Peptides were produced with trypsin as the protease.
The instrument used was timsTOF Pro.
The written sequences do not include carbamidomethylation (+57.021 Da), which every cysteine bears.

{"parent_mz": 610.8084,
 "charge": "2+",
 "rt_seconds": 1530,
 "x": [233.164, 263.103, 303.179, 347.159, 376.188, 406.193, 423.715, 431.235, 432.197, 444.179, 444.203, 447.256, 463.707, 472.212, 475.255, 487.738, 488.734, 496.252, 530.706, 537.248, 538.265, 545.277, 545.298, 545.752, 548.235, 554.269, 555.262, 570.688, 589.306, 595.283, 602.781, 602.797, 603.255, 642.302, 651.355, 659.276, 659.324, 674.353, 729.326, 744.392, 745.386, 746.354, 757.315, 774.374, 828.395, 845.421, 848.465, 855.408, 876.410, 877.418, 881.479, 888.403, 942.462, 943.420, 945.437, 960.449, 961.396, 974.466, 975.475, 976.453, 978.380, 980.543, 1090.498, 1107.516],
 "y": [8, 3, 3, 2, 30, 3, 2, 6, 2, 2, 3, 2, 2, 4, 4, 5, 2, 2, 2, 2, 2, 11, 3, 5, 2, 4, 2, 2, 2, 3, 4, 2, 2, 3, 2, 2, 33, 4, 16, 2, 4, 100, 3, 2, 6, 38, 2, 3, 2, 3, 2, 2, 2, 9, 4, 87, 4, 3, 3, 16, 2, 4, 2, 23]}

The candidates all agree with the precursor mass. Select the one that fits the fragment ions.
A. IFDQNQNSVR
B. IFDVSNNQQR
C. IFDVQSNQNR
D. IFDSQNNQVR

B

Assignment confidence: secure
Fragment matches:
303.179: y2 +QR
431.235: y3 +Q
545.277: y4 +N
659.324: y5 +N
746.354: y6 +S
845.421: y7 +V
960.449: y8 +D
1107.516: y9 +F
554.269: y9 2+
376.188: b3 +IFD
475.255: b4 +V
642.302: y5-NH3
729.326: y6-NH3
828.395: y7-NH3
943.420: y8-NH3
472.212: y8-NH3 2+
1090.498: y9-NH3
545.752: y9-NH3 2+
233.164: a2
263.103: FD internal